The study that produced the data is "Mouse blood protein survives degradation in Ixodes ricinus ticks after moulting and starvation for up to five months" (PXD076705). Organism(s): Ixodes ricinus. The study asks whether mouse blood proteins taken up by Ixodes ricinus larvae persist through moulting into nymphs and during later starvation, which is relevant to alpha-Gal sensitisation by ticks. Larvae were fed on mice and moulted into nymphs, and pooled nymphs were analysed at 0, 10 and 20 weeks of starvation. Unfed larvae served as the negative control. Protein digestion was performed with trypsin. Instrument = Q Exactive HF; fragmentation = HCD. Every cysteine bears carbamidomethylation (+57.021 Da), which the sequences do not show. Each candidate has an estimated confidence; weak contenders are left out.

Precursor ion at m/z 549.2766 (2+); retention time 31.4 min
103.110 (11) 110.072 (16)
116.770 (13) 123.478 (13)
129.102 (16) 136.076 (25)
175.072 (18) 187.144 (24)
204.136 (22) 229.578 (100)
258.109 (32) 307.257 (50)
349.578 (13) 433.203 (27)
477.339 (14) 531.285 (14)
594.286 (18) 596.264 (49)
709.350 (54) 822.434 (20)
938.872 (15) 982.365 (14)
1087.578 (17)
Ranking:
1. SSTLLYNDGK, 50%
2. SSTLIYNDGK, 50%
Leucine and isoleucine cannot be told apart here.
Precursor neutral mass: 1096.539 Da
Fragment assignments for the leading candidate:
103.110 (11) [?] 110.072 (16) [?]
116.770 (13) [?] 123.478 (13) [?]
129.102 (16) [y(1)-H2O] 136.076 (25) [immonium Y]
175.072 (18) [b(2)] 187.144 (24) [?]
204.136 (22) [y(2)] 229.578 (100) [?]
258.109 (32) [b(3)-H2O] 307.257 (50) [?]
349.578 (13) [?] 433.203 (27) [y(4)]
477.339 (14) [?] 531.285 (14) [?]
594.286 (18) [?] 596.264 (49) [y(5)]
709.350 (54) [y(6)] 822.434 (20) [y(7)]
938.872 (15) [?] 982.365 (14) [?]
1087.578 (17) [?]